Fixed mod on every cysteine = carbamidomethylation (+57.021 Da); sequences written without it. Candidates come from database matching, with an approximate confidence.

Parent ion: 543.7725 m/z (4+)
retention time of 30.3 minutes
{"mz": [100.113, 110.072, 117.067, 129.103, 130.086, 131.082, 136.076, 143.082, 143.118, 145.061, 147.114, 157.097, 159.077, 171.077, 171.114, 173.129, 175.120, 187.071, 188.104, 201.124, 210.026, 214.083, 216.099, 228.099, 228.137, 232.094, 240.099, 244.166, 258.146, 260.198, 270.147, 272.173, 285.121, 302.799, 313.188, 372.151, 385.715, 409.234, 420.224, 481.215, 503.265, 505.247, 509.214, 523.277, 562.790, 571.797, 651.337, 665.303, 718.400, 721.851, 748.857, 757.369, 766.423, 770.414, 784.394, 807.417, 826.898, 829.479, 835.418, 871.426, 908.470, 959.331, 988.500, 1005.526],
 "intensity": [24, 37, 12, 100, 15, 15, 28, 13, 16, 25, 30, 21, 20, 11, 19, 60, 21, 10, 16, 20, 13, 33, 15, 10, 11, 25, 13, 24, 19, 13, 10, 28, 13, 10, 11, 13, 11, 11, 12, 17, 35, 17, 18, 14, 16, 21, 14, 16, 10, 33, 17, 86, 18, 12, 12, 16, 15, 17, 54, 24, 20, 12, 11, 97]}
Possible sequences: {"SGSASLGVAANDHPSGLQNHPR": 0.99}
Modified residues: none
Elemental formula: C89H142N32O32
Precursor mass error: +6.5 ppm
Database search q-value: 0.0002
Protein: Teneurin transmembrane protein 4 (Tenm4, A0ABK0LJN5)
Residues: 249-270
Taxon: Rattus norvegicus
Observed mass: 2171.061 Da
Stretches of unproven order: S1-G2, A4-L6, G7-V8, A10-D12, S15-L17
Fragment assignments: {"175.120": "y1", "272.173": "y2", "409.234": "y3", "523.277": "y4", "651.337": "y5", "908.470": "y8", "1005.526": "y9", "503.265": "y9²⁺", "571.797": "y10²⁺", "721.851": "y13²⁺", "757.369": "y14²⁺", "505.247": "y14³⁺", "835.418": "y16²⁺", "145.061": "b2", "232.094": "b3", "988.500": "y9-NH3", "562.790": "y10-H2O²⁺", "748.857": "y14-NH3²⁺", "826.898": "y16-NH3²⁺", "214.083": "b3-H2O", "285.121": "b4-H2O", "372.151": "b5-H2O", "117.067": "a2", "129.103": "internal-GV-CO", "131.082": "internal-SA-CO", "143.082": "internal-AA", "143.118": "internal-LG-CO", "157.097": "internal-GV", "159.077": "internal-SA", "171.114": "internal-LG", "173.129": "internal-SL-CO", "201.124": "internal-SL", "216.099": "internal-GSA", "228.137": "internal-GVA", "258.146": "internal-SLG", "110.072": "Imm-H"}

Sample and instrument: Species in the dataset: Mus musculus and Rattus norvegicus. Multi-epitope affinity purifications with many antibodies against synaptic proteins, using solubilized mouse brain membranes, were analysed by label-free MS to map trans-synaptic protein networks; IgG and target-knockout APs serve as negative controls. Knockdown of the tetraspanin T178B in cultured neurons tested its role in the Neurexin-T178-PTPR core module. The protease used was trypsin. Fragmentation used: HCD.